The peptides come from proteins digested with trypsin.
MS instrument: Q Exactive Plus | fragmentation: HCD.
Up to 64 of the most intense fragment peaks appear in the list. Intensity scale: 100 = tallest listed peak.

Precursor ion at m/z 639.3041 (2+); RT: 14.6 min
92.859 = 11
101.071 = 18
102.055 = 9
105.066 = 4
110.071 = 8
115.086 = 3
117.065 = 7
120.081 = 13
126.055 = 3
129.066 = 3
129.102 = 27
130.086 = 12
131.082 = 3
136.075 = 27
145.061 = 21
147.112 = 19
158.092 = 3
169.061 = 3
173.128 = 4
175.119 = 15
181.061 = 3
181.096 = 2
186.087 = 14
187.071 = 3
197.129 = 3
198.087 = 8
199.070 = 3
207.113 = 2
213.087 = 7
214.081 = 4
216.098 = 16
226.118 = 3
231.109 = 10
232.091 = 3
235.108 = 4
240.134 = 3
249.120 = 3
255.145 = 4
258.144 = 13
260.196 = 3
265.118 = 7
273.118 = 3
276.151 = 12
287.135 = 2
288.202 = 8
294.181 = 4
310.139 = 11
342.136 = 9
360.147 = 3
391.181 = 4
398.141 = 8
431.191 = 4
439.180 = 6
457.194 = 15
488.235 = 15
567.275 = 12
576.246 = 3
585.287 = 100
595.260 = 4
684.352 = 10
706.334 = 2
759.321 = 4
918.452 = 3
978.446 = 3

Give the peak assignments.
{"immonium Q": 101.071, "immonium E": 102.055, "a2": 117.065, "y1-18": 129.102, "y1-17": 130.086, "immonium Y": 136.075, "b2": 145.061, "y1": 147.112, "internal VP": 197.129, "internal SQ-18": 198.087, "internal AY-28": 207.113, "internal PD": 213.087, "b3-18": 214.081, "internal SQ": 216.098, "b3": 232.091, "internal AY": 235.108, "y2-18": 258.144, "internal GSQ": 273.118, "y2": 276.151, "internal SQA": 287.135, "internal VPP": 294.181, "internal PPD": 310.139, "b4-18": 342.136, "b4": 360.147, "y3": 391.181, "b5": 431.191, "internal PPDE": 439.180, "y4": 488.235, "y10^2": 567.275, "b6-18": 576.246, "y5": 585.287, "y6": 684.352, "y8": 918.452}

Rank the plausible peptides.
SGSQAYVPPDEK
Confidence: 0.99

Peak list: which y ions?
y1, y2, y3, y4, y5, y6, y8 and y10.